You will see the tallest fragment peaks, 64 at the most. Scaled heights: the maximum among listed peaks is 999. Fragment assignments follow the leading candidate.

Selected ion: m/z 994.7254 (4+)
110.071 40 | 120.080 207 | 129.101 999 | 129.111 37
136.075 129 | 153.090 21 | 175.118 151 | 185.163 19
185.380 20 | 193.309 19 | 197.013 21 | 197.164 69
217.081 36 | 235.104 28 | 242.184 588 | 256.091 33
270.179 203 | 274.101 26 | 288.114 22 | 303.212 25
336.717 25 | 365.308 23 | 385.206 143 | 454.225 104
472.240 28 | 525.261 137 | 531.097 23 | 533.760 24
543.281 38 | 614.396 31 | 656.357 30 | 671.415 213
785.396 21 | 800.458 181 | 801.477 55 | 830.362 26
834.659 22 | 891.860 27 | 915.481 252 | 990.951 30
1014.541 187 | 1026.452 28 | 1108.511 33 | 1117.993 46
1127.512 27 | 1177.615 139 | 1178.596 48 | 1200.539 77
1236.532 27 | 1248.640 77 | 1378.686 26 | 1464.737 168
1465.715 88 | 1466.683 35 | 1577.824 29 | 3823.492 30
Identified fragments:
- H immonium, 110.071
- F immonium, 120.080
- a1, 129.101
- Y immonium, 136.075
- y1, 175.118
- TD internal, 217.081
- AY internal, 235.104
- a2, 242.184
- DSA-18 internal, 256.091
- b2, 270.179
- DSA internal, 274.101
- y2, 303.212
- b3, 385.206
- b4-18, 454.225
- b4, 472.240
- b5-18, 525.261
- b5, 543.281
- y5, 614.396
- b6, 656.357
- y6, 671.415
- y7, 800.458
- y8, 915.481
- y9, 1014.541
- b19(2+), 1026.452
- b21-17(2+), 1117.993
- y10, 1177.615
- y11, 1248.640
- y13, 1464.737
- y14, 1577.824
Proposed peptide: (cam)-VLDSAIANAAHNYDHTDADSLFISEAYVDEGPTLKR
Probability correct: 0.40
Also possible: anything else, probability 0.60
Observed mass: 3974.872 Da

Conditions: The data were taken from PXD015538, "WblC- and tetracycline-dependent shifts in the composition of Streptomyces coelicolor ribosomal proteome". organism=Streptomyces coelicolor A3(2). The sample: strain: A3(2); material: 70S ribosome fraction; genotype: wild type; treatment: untreated. The digestion used trypsin. Mass spectrometer: Q Exactive. Fragmentation method: HCD.